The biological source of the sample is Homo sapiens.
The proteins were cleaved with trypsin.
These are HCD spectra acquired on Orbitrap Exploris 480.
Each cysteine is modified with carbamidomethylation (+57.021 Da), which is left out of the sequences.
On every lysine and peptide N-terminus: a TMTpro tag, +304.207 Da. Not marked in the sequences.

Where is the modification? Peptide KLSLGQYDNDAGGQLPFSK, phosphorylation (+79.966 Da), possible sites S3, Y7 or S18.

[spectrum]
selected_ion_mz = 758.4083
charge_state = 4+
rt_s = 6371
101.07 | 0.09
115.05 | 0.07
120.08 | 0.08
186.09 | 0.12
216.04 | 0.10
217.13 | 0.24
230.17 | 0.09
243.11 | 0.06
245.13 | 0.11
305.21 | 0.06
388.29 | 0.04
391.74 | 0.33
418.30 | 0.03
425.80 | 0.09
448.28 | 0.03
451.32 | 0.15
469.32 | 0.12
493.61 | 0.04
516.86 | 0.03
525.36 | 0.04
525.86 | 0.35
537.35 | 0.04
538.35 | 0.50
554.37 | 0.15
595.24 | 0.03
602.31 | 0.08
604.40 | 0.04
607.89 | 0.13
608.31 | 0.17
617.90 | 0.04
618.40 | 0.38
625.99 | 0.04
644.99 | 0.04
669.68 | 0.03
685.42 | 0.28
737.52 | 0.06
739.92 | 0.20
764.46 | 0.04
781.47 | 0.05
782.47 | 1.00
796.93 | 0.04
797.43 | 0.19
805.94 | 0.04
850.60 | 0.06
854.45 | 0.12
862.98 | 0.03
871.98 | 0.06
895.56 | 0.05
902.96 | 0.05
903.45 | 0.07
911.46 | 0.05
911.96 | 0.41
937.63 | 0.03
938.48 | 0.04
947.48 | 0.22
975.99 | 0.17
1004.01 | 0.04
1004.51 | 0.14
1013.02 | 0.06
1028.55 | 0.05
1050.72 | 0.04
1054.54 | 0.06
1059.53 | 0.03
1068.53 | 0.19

What is seen for b4^2 at 525.86, b5^2 at 554.37 and b6^2 at 618.40 fits Y7 and does not fit S3. y2 at 538.35, y4 at 782.47 and b10^2 at 911.96 can be matched with the modification on Y7, but not with it on S18. Y7 is the site: KLSLGQY(+79.97)DNDAGGQLPFSK.

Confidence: secure, 99%
Labelled peaks:
451.32	y1
538.35	y2
685.42	y3
782.47	y4
391.74	y4^2
895.56	y5
448.28	y5^2
737.52	b1
850.60	b2
425.80	b2^2
937.63	b3
469.32	b3^2
1050.72	b4
525.86	b4^2
554.37	b5^2
618.40	b6^2
739.92	b7^2
797.43	b8^2
854.45	b9^2
911.96	b10^2
947.48	b11^2
975.99	b12^2
1004.51	b13^2
1068.53	b14^2
764.46	y4-H2O
516.86	b4-H2O^2
902.96	b10-H2O^2
903.45	b10-NH3^2
938.48	b11-H2O^2
1059.53	b14-H2O^2
115.05	int(GG)
186.09	int(GQ)
217.13	int(PF-CO)
243.11	int(GGQ)
245.13	int(PF)
101.07	Q immonium
120.08	F immonium
216.04	Y(ph) immonium
305.21	whole tag